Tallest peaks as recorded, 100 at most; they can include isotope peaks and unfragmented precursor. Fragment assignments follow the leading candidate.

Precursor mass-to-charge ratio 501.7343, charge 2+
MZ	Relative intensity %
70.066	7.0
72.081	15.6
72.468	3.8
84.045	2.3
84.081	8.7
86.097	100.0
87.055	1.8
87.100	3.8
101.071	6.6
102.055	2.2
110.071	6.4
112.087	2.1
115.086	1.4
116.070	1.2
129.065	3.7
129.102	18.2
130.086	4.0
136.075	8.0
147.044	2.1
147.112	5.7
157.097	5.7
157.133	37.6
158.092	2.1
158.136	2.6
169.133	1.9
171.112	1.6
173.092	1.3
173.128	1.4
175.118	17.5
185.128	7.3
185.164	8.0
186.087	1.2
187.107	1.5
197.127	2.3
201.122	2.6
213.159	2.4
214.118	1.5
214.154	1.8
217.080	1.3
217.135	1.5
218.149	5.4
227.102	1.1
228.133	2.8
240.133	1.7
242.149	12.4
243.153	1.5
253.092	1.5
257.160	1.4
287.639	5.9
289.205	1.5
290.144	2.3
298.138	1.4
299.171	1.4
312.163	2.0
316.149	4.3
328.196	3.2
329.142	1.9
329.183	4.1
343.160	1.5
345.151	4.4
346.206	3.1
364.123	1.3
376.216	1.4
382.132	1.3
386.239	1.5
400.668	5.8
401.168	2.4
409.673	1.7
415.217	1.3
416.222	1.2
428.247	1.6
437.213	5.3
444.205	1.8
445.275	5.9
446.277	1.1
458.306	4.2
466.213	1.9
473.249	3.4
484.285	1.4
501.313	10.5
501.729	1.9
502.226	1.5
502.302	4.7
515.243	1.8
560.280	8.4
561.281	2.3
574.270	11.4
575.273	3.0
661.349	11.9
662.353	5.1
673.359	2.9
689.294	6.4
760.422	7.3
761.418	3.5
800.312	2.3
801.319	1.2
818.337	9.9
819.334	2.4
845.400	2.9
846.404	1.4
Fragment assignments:
84.05: imm E-H2O
86.10: imm L/I
87.10: imm L/I iso1
102.06: imm E
110.07: imm H
112.09: imm R-NH3
157.13: a2
158.09: y1-NH3
158.14: a2 iso1
175.12: y1
185.13: b2
253.09: internal DH
287.64: y4++
290.14: y2
345.15: y5++
364.12: internal EDH-H2O
382.13: internal EDH
400.67: y6-H2O++
401.17: y6-H2O++ iso1
409.67: y6++
437.21: y3
466.21: y7++
501.73: prec++
502.23: prec++ iso1
574.27: y4
575.27: y4 iso1
689.29: y5
818.34: y6
819.33: y6 iso1
Putative peptide: AIEDHFDR - firm, 99%
PTMs: none | Precursor error: -2.6 ppm | Bond coverage: 7 of 7 | Taxon: Nitrospira moscoviensis
Apparently also in the isolation window: GAIVTDVQAK (2+, m/z 501.28): b2 129.07, y1 147.11, y2 218.15, b3 242.15, y3 346.21, y4 445.28, y6 661.35

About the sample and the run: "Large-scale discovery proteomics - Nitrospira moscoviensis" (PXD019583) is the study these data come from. The sample was obtained from Nitrospira moscoviensis. Cleavage enzyme: trypsin. Data acquired on Q Exactive.